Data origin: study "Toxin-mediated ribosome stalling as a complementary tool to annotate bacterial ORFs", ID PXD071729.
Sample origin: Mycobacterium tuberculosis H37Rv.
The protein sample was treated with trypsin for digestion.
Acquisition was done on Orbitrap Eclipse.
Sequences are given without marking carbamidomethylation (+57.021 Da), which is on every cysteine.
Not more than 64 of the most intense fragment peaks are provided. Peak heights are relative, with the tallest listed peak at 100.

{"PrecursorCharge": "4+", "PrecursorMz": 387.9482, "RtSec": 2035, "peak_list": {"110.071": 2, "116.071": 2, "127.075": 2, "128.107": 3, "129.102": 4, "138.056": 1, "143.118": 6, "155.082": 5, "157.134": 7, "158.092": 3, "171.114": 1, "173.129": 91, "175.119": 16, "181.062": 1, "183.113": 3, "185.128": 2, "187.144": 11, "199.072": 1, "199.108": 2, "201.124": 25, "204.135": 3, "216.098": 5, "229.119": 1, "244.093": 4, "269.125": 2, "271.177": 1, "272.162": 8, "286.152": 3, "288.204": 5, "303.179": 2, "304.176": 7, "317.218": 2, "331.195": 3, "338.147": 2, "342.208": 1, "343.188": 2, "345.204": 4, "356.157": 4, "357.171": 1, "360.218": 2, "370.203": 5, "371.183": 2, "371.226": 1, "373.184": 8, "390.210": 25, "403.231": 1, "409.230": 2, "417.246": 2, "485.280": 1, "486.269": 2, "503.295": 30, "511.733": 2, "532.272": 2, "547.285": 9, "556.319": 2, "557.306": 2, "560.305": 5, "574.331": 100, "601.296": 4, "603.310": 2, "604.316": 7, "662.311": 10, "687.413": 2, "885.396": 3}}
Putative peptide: AGVTVVHCSASAPHR 0.70
Neutral mass: 1547.764 Da
Peak annotations: 175.119 y1+ | 409.230 y3+ | 885.396 y8+ | 511.733 y9++ | 158.092 y1-NH3+ | 110.071 H immonium